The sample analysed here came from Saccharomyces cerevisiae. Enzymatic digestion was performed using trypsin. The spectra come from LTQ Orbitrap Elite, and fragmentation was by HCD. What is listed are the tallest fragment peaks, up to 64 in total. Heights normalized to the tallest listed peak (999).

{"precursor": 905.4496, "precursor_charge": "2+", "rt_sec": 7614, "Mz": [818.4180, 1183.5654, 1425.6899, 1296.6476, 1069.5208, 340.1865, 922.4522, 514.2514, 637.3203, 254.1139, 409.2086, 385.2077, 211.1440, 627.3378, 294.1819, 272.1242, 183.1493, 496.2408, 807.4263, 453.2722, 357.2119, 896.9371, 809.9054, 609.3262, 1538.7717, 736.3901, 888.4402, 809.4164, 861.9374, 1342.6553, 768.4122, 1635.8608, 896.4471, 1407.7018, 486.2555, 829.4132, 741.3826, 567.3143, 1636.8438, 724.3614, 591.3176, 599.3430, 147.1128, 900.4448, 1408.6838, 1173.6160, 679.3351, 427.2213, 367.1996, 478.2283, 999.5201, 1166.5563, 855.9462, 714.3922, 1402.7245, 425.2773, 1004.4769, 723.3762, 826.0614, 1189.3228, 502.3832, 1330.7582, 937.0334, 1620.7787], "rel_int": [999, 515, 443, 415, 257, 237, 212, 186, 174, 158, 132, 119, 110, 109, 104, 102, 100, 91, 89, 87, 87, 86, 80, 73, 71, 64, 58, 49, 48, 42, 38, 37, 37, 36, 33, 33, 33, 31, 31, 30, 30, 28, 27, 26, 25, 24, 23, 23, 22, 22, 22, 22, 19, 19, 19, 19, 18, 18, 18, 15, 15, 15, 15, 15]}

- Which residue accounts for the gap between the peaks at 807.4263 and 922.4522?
  The separation is 115.0259, consistent with aspartate (D) at residue mass 115.0269.

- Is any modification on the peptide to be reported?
  Yes, report succinylation on K12.

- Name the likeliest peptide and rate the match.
  SSPIELNFDAVK[+100.0160]DFK, highly likely

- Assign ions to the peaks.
  147.1128 (y1 +K) | 294.1819 (y2 +F) | 409.2086 (y3 +D) | 637.3203 (y4 +K[+100.0160]) | 736.3901 (y5 +V) | 807.4263 (y6 +A) | 922.4522 (y7 +D) | 1069.5208 (y8 +F) | 1183.5654 (y9 +N) | 1296.6476 (y10 +L) | 1425.6899 (y11 +E) | 1538.7717 (y12 +I) | 818.4180 (y13++ +P) | 861.9374 (y14++ +S) | 272.1242 (b3 +SSP) | 385.2077 (b4 +I) | 514.2514 (b5 +E) | 627.3378 (b6 +L) | 741.3826 (b7 +N) | 888.4402 (b8 +F) | 809.4164 (y13-H2O++) | 809.9054 (y13-NH3++) | 254.1139 (b3-H2O) | 367.1996 (b4-H2O) | 496.2408 (b5-H2O) | 609.3262 (b6-H2O) | 357.2119 (a4) | 486.2555 (a5) | 599.3430 (a6) | 896.4471 (parent-H2O++) | 896.9371 (parent-NH3++) | 183.1493 (internal PI-CO) | 211.1440 (internal PI) | 340.1865 (internal PIE) | 427.2213 (internal SPIE) | 453.2722 (internal PIEL) | 567.3143 (internal PIELN)

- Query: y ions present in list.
  y1, y2, y3, y4, y5, y6, y7, y8, y9, y10, y11, y12, y13 and y14.

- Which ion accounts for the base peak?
  That's y13++ at m/z 818.4180, in other words the last 13 residues (PIELNFDAVKDFK), charge 2+.

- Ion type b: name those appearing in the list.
  b3, b4, b5, b6, b7 and b8.